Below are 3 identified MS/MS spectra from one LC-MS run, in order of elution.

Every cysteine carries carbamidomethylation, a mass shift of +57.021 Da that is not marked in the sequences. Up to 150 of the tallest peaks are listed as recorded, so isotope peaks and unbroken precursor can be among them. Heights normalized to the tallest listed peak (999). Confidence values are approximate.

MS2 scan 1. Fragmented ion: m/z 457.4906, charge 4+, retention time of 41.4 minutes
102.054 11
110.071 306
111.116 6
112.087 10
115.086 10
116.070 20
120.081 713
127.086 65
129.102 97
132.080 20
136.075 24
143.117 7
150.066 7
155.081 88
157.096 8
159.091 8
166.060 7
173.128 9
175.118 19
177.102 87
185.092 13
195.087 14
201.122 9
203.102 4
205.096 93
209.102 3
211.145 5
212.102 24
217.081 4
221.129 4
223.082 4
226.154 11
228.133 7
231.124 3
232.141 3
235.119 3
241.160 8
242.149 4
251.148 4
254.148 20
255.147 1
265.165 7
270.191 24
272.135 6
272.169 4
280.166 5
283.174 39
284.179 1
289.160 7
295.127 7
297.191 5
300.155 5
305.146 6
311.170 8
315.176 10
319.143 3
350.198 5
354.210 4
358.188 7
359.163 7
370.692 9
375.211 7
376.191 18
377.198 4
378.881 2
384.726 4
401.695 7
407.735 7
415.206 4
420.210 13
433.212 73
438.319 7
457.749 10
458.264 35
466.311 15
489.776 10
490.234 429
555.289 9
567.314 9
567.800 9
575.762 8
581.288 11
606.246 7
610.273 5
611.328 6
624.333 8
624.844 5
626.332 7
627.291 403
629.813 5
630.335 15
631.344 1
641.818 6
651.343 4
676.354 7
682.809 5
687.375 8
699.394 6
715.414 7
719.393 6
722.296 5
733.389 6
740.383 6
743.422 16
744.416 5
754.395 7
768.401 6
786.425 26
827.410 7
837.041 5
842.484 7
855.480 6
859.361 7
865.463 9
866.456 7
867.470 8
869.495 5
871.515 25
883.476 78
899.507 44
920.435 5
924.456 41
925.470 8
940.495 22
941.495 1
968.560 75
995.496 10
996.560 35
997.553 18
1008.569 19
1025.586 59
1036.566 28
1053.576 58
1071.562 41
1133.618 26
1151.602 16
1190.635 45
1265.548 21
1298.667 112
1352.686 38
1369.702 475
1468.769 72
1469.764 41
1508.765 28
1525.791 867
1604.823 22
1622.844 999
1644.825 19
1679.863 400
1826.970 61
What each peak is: 175.118 y1; 232.141 y2; 289.160 y3; 376.191 y4; 433.212 y5; 490.234 y6; 627.291 y7; 370.692 y8++; 827.410 y9; 924.456 y10; 995.496 y11; 1151.602 y12; 1298.667 y13; 1369.702 y14; 1468.769 y15; 1525.791 y16; 1622.844 y17; 1679.863 y18; 205.096 b2; 272.135 y3-NH3; 415.206 y5-H2O; 305.146 y7-H2O++; 1352.686 y14-NH3; 1508.765 y16-NH3; 754.395 y16-H2O++; 1604.823 y17-H2O; 177.102 a2; 127.086 int GP-CO; 129.102 int GV-CO; 155.081 int GP; 157.096 int GV; 173.128 int SI-CO; 185.092 int PS; 195.087 int HG; 201.122 int SI; 212.102 int GPG; 228.133 int GVA; 251.148 int IH; 254.148 int PGV; 311.170 int GPGV; 375.211 int AFR; 110.071 imm. H; 112.087 imm. R-NH3; 120.081 imm. F; 377.198 y4 isotope; 1469.764 y15 isotope
Sequence: FGPGVAFRAPSIHGGSGGR [very high]
Formula: C81H123N27O22

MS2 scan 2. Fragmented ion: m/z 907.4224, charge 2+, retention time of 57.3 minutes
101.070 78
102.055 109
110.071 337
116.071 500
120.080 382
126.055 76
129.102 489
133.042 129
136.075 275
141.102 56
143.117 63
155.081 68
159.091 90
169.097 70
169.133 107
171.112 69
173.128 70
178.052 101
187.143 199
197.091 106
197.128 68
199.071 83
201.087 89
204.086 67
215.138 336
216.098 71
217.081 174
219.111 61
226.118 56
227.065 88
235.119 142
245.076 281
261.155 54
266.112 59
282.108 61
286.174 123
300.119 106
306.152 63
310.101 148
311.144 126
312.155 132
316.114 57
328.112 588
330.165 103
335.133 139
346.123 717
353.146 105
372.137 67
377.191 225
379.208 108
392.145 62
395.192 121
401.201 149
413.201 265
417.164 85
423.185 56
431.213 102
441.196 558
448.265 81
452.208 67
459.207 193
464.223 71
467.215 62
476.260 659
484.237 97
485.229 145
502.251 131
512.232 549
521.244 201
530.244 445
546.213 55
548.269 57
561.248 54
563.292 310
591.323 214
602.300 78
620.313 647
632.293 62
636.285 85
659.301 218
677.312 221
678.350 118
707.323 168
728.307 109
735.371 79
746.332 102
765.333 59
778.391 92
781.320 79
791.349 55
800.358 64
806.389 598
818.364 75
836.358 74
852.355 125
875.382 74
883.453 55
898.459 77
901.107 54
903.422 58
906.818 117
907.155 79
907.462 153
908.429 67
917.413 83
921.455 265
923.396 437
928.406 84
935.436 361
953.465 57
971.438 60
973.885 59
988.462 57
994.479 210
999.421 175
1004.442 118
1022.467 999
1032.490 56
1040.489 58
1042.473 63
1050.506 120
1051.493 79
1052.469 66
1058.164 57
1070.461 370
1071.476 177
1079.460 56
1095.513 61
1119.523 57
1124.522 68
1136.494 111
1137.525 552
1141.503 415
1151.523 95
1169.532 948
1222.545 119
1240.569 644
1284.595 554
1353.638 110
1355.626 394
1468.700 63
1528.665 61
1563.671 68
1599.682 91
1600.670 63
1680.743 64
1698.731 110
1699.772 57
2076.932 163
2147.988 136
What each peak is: 116.071 y1; 215.138 y2; 286.174 y3; 591.323 y6; 678.350 y7; 735.371 y8; 921.455 y9; 1050.506 y10; 1137.525 y11; 1284.595 y12; 1355.626 y13; 1468.700 y14; 245.076 b2; 346.123 b3; 459.207 b4; 530.244 b5; 677.312 b6; 1079.460 b9; 1136.494 b10; 1528.665 b14; 1599.682 b15; 800.358 b15++; 197.128 y2-H2O; 1032.490 y10-H2O; 1119.523 y11-H2O; 227.065 b2-H2O; 328.112 b3-H2O; 441.196 b4-H2O; 512.232 b5-H2O; 659.301 b6-H2O; 746.332 b7-H2O; 875.382 b8-H2O; 791.349 b15-H2O++; 1680.743 b16-H2O; 102.055 a1; 217.081 a2; 431.213 a4; 502.251 a5; 312.155 int DTL-H2O; 330.165 int DTL; 377.191 int PHAA; 379.208 int HAAV; 401.201 int DTLA; 476.260 int PHAAV; 110.071 imm. H; 120.080 imm. F; 159.091 imm. W
Sequence: EDTLAFSEWGSPHAAVP [very high]
Formula: C82H116N20O27

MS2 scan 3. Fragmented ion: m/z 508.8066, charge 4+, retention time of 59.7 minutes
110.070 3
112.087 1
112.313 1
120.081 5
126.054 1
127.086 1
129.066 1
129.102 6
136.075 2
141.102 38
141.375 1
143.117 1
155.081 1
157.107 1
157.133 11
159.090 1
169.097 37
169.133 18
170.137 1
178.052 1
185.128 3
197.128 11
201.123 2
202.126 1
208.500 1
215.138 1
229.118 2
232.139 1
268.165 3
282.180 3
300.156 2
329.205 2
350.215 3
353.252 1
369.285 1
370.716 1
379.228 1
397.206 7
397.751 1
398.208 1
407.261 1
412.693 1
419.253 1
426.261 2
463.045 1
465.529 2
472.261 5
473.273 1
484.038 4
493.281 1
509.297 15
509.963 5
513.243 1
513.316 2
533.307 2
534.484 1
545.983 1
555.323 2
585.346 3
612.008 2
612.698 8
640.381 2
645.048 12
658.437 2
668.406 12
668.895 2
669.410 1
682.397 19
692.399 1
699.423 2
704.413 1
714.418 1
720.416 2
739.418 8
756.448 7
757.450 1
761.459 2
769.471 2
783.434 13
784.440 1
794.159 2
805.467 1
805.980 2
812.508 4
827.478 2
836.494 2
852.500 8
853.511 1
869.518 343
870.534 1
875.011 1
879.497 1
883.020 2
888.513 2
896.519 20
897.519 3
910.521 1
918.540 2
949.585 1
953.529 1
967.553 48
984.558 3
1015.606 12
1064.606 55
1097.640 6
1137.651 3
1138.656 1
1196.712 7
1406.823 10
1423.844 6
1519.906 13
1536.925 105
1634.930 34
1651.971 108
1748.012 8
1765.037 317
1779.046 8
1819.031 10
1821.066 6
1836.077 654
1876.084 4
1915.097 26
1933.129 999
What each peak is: 232.139 y2; 699.423 y6; 350.215 y6++; 756.448 y7; 984.558 y9; 1097.640 y10; 1196.712 y11; 1423.844 y13; 1536.925 y14; 1765.037 y16; 883.020 y16++; 1836.077 y17; 918.540 y17++; 612.698 y17+++; 1933.129 y18; 645.048 y18+++; 484.038 y18++++; 197.128 b2; 268.165 b3; 836.494 b8; 472.261 y4-NH3; 585.346 y5-NH3; 682.397 y6-NH3; 739.418 y7-NH3; 852.500 y8-NH3; 426.261 y8-H2O++; 1406.823 y13-NH3; 1519.906 y14-NH3; 1634.930 y15-NH3; 1748.012 y16-NH3; 169.133 a2; 127.086 int GP-CO; 141.102 int PA-CO; 155.081 int GP; 157.133 int AI-CO; 169.097 int PA; 185.128 int AI; 201.123 int ID-CO; 215.138 int IT; 229.118 int ID; 282.180 int PAI; 300.156 int AID; 397.206 int PAID; 112.087 imm. R-NH3; 170.137 a2 isotope; 202.126 int ID-CO isotope; 398.208 int PAID isotope; 757.450 y7 isotope; 853.511 y8-NH3 isotope
Sequence: VPAIDLARVLDLGPITRRG [high]
Formula: C90H158N28O25

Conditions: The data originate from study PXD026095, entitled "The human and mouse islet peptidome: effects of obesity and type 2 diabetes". The study covers Homo sapiens and Mus musculus. A protease was not used on the sample before the peptides were measured. MS/MS acquired on Q Exactive.